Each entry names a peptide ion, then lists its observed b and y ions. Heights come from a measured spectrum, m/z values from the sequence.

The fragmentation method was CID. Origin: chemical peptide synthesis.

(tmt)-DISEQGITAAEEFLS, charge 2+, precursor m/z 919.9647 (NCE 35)
867.4094; 100% y(8)
972.5200; 51% b(7)
1144.6047; 26% b(9)
802.4144; 25% b(5)
1215.6418; 18% b(10)
1073.5676; 14% b(8)
674.3558; 12% b(4)
1344.6844; 9% b(11)
458.2812; 7% b(2)
695.3246; 7% y(6)
766.3618; 7% y(7)
1473.7271; 7% b(12)
859.4359; 5% b(6)
1037.5150; 5% y(10)
1165.5735; 5% y(11)
345.1971; 4% b(1)
624.2875; 4% y(5)
1381.6482; 4% y(13)
495.2449; 2% y(4)
545.3132; 2% b(3)
1620.7954; 2% b(13)

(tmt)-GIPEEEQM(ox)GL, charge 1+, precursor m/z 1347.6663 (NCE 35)
884.4563; 100% b(6)
948.3979; 61% y(8)
1012.5148; 59% b(7)
755.4137; 33% b(5)
1159.5503; 21% b(8)
626.3711; 20% b(4)
1216.5718; 14% b(9)
400.2757; 12% b(2)
1061.4819; 5% y(9)
464.2173; 2% y(4)

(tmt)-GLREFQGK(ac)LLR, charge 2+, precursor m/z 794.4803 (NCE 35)
651.3881; 100% y(10)++
707.4244; 100% b(10)++
594.8460; 83% y(9)++
1413.8416; 58% b(10)
1032.5836; 45% y(8)
903.5411; 38% y(7)
685.4194; 34% b(4)
628.4141; 23% y(5)
756.4727; 22% y(6)
960.5464; 19% b(6)
400.2757; 15% b(2)
556.3768; 15% b(3)
1188.6848; 15% y(9)
1300.7574; 14% b(9)
1017.5679; 12% b(7)
1187.6735; 9% b(8)
287.1917; 7% b(1)
401.2871; 7% y(3)
832.4879; 6% b(5)
288.2030; 5% y(2)
416.7476; 5% b(5)++
1301.7688; 5% y(10)
452.2742; 4% y(7)++
509.2876; 4% b(7)++
571.3926; 4% y(4)
480.7769; 2% b(6)++

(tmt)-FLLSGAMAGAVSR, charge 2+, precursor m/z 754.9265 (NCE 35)
906.4462; 100% y(10)
1019.5302; 74% y(11)
490.3227; 69% b(2)
1132.6143; 57% y(12)
377.2386; 55% b(1)
603.4067; 55% b(3)
819.4141; 51% y(9)
1020.5750; 41% b(8)
818.4974; 35% b(6)
690.4388; 26% b(4)
691.3556; 20% y(7)
949.5378; 17% b(7)
1148.6335; 17% b(10)
489.2780; 13% y(5)
560.3151; 11% y(6)
1077.5964; 9% b(9)
1247.7019; 9% b(11)
1334.7340; 8% b(12)
747.4603; 6% b(5)
762.3927; 6% y(8)
361.2194; 2% y(3)
432.2565; 2% y(4)
262.1510; 1% y(2)